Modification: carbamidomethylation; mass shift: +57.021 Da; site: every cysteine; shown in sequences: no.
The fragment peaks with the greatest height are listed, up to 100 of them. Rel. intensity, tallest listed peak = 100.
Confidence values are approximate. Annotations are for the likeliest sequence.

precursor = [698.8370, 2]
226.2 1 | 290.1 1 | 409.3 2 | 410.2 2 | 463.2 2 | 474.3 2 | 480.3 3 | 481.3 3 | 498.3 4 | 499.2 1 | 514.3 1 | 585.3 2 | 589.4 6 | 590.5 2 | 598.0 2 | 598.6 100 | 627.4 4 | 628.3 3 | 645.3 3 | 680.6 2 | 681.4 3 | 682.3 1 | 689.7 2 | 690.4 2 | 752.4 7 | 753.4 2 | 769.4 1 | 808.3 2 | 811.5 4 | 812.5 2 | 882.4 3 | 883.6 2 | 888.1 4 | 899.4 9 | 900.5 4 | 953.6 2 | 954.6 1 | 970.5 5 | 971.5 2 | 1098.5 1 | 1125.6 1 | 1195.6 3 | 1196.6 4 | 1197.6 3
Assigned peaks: 290.1 (y2 +DR); 474.3 (y4 +AL); 752.4 (y6 +YD); 899.4 (y7 +F); 970.5 (y8 +A); 1195.6 (y10 +PQ); 598.6 (y10++); 498.3 (b5); 645.3 (b6 +F); 882.4 (y7-NH3); 409.3 (b4-H2O); 480.3 (b5-H2O); 481.3 (b5-NH3); 627.4 (b6-H2O); 499.2 (b5 iso1); 753.4 (y6 iso1); 883.6 (y7-NH3 iso1); 900.5 (y7 iso1); 971.5 (y8 iso1)
Potential peptides:
  SNPQAFYDALDR (very strong)
Modifications: none | Elemental formula: C61H89N17O21 | Share of listed intensity explained: 75% | Cleavages seen: 6 of 11 | Observed mass: 1395.659 Da | Order not fixed by the main ion series: S1-N2, P3-Q4, Y7-D8, A9-L10, D11-R12

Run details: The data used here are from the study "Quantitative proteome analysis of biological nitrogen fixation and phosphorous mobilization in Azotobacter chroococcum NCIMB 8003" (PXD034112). Experimental condition: organism: Azotobacter chroococcum; strain: NCIMB 8003; material: cells. Protease: trypsin. The instrument in this experiment was Orbitrap Fusion; ions were fragmented by CID. MS2 resolution: low (0.5 m/z tolerance).